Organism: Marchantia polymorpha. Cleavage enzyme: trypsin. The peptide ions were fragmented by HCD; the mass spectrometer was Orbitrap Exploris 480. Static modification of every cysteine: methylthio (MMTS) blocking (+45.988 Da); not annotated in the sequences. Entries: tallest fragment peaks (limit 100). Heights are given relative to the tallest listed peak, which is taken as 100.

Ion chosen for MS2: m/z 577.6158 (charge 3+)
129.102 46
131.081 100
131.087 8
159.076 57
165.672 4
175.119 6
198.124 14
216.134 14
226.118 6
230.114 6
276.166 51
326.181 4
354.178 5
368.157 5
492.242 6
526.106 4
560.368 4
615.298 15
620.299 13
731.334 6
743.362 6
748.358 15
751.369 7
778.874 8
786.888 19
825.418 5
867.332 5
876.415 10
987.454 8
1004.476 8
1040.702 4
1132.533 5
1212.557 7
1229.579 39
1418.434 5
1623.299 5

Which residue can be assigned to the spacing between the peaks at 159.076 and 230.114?
A difference of 71.038 is observed; it matches alanine (A), residue mass 71.037.

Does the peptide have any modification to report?
No.

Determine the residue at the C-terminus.
Arginine (R).

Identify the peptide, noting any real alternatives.
SAAGSKPQQQQQTDTR, probability 99%

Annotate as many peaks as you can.
131.081	a2
159.076	b2
175.119	y1
198.124	internal PQ-CO
216.134	internal SK
226.118	internal PQ
230.114	b3
276.166	y2
354.178	internal PQQ
492.242	y4
615.298	y10^2
620.299	y5
731.334	y6-NH3
748.358	y6
751.369	y13^2
778.874	b15^2
786.888	y14^2
876.415	y7
987.454	y8-NH3
1004.476	y8
1132.533	y9
1212.557	y10-NH3
1229.579	y10

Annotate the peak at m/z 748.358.
m/z: 748.358 | Ion: y6 | Description: the last 6 residues (QQTDTR), charge 1+

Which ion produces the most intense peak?
The signal at m/z 131.081 corresponds to a2, namely the first 2 residues (SA), charge 1+, minus CO.

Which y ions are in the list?
y1, y2, y4, y5, y6, y7, y8, y9, y10, y13 and y14.